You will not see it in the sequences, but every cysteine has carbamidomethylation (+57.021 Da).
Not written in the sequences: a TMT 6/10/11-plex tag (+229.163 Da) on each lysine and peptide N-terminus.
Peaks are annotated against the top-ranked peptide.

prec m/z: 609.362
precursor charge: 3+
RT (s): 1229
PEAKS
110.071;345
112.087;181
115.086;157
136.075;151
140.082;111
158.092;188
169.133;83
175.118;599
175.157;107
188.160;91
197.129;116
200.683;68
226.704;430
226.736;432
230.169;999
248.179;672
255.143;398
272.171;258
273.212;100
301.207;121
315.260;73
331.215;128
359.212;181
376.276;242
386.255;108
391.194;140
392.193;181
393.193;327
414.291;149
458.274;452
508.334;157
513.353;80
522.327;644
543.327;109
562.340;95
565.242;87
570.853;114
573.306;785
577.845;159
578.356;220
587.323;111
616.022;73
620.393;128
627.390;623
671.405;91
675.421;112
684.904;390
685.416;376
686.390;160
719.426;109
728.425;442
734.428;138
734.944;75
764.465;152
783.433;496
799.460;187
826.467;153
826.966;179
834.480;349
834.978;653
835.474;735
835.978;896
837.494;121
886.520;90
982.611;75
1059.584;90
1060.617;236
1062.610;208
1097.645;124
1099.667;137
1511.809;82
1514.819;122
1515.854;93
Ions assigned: 175.118 y1, 272.171 y2, 783.433 y7, 627.390 y9++, 359.212 b1, 458.274 b2, 573.306 b3, 686.390 b4, 522.327 b5++, 570.853 b6++, 620.393 b7++, 684.904 b8++, 728.425 b9++, 158.092 y1-NH3, 255.143 y2-NH3, 562.340 b6-NH3++, 719.426 b9-H2O++, 331.215 a1, 112.087 imm(R-NH3), 230.169 whole tag, 685.416 b8++ 13C
Likeliest peptide: EVDIKPVESVPR (99%)
Modifications: only the fixed ones
Molecular formula: C76[13C]8H142N18[15N]2O24
Matched intensity: 43%
Cleavages seen: 11 of 11
Species: Arabidopsis thaliana

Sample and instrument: Source species: Arabidopsis thaliana. Conditions of this sample: material: whole seedlings. The digest was prepared with trypsin. Data were collected with HCD fragmentation on Q Exactive.